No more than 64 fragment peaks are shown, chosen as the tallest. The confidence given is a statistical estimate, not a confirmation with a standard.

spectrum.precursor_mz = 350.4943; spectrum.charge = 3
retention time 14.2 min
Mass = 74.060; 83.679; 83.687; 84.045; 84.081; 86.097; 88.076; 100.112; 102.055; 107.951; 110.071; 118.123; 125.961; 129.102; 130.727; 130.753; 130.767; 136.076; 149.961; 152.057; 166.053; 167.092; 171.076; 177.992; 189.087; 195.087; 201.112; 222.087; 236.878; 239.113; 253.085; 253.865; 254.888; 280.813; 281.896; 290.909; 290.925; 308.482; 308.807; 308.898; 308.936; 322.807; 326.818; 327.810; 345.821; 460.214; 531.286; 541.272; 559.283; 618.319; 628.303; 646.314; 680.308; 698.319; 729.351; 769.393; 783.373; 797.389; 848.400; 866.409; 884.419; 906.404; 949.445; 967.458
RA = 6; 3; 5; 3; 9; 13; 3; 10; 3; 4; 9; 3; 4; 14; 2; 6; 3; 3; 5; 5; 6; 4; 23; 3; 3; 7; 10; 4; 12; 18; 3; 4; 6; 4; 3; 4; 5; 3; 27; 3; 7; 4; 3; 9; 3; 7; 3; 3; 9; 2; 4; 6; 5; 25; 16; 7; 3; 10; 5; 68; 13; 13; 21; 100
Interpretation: THSTDRVSM[Oxidation]
ID confidence: confident
Formula: C40H68N14O17S; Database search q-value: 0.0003; Protein: Palladin (PALLD, Q8WX93); Measured neutral mass: 1048.461 Da
What each peak is: b8-H2O = 866.41, b6 = 698.32, b2 = 239.11, b8 = 884.42, b7 = 797.39, imm. H = 110.07, y5-CH4SO = 559.28, a7 = 769.39, int. STDR = 460.21, y1 = 166.05, a1 = 74.06, b6-H2O = 680.31, y1-CH4SO = 102.06, y2-CH4SO = 189.09, y2 = 253.09

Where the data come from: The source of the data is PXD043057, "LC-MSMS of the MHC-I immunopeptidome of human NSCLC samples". Biological source: Homo sapiens. The sample: material: lung tumor tissue; clinical group: non-small cell lung carcinoma; extract: MHC class I immunoprecipitation (W6/32), eluted peptides. Prep note: protease digestion skipped. Tandem mass spectra were obtained on orbitrap.